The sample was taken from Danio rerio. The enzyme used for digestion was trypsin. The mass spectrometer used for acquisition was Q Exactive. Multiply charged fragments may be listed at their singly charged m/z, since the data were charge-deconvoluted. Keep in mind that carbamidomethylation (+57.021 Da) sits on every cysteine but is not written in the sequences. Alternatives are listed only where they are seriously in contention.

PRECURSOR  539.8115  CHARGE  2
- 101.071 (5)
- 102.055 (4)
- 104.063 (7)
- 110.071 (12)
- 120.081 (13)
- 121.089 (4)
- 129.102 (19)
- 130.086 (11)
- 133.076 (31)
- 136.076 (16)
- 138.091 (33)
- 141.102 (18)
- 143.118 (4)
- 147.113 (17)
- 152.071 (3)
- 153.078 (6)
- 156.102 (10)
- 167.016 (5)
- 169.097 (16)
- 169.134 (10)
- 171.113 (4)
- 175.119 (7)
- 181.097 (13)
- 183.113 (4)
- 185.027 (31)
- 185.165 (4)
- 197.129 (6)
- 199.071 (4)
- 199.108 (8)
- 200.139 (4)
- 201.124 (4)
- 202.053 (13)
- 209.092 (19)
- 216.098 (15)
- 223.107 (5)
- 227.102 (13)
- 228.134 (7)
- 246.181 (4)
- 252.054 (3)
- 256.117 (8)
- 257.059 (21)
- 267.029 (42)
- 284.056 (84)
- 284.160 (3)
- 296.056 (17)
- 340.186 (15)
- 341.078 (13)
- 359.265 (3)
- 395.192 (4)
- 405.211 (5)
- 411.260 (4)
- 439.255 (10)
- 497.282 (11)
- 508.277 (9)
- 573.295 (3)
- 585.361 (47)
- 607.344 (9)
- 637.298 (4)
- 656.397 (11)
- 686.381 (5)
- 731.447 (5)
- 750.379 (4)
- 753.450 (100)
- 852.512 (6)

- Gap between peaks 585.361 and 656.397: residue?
  A gap of 71.036 fits alanine (A), residue mass 71.037.

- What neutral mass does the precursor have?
  Neutral mass: 1077.608 Da; formula: (m/z − 1.00728) × 2.

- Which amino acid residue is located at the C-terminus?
  Lysine (K)

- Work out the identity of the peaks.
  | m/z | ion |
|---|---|
| 753.450 | y7 |
| 585.361 | y5 |
| 129.102 | y1-H2O |
| 209.092 | b2-H2O |
| 147.113 | y1 |
| 340.186 | internal PEL |
| 227.102 | b2 |
| 130.086 | y1-NH3 |
| 656.397 | y6 |
| 439.255 | internal PELV |
| 508.277 | internal PAPEL |
| 607.344 | internal PAPELV |
| 199.108 | a2 |
| 852.512 | y8 |
| 405.211 | b4-H2O |
| 395.192 | internal PAPE |
| 102.055 | a1 |
| 246.181 | y2 |
| 359.265 | y3 |

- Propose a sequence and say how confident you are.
  * EPVPAPELVK | 99%

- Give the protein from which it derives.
  FILIA-N KH-like domain-containing protein (si:ch73-366l1.5, A0A286YA42), residues 219 to 228.